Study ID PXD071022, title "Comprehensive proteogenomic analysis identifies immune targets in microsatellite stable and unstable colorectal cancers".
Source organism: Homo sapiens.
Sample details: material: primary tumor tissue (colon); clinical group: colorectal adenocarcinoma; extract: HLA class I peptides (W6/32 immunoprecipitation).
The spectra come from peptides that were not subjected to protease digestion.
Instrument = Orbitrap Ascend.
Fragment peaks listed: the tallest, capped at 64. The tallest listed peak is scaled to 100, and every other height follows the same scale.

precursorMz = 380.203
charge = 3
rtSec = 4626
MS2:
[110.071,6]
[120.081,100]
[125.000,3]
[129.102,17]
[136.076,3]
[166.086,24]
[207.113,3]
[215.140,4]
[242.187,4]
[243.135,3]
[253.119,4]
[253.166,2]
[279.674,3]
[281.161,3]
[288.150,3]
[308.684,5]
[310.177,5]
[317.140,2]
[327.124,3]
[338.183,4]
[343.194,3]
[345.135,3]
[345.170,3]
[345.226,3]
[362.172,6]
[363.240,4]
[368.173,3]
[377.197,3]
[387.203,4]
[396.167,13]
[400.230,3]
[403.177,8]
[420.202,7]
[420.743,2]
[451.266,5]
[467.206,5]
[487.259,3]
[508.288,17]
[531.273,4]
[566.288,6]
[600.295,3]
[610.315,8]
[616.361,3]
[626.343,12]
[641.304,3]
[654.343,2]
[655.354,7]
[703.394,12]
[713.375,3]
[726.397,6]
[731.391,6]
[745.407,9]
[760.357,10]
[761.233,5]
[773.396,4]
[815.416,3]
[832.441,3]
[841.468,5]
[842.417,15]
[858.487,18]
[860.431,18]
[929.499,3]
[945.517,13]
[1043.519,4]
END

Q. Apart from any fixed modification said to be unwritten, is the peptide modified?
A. No, nothing to report.

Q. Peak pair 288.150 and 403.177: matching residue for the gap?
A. Gap: 115.027 | Match: aspartate (D) | Residue mass: 115.027

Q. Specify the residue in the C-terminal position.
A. Phenylalanine, written F.

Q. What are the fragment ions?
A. 120.081 [Imm-F], 166.086 [y1+], 253.119 [y2+], 288.150 [b2+], 387.203 [b6++], 400.230 [int RDK], 403.177 [b3+], 487.259 [b8++], 531.273 [b4+], 626.343 [b5-H2O+], 745.407 [a6+], 773.396 [b6+]

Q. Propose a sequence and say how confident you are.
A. MRDKLELSF (99%)

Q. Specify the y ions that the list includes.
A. y1 and y2.

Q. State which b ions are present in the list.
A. b2, b3, b4, b6 and b8.

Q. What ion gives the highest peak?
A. m/z 120.081: Imm-F, the immonium ion of phenylalanine.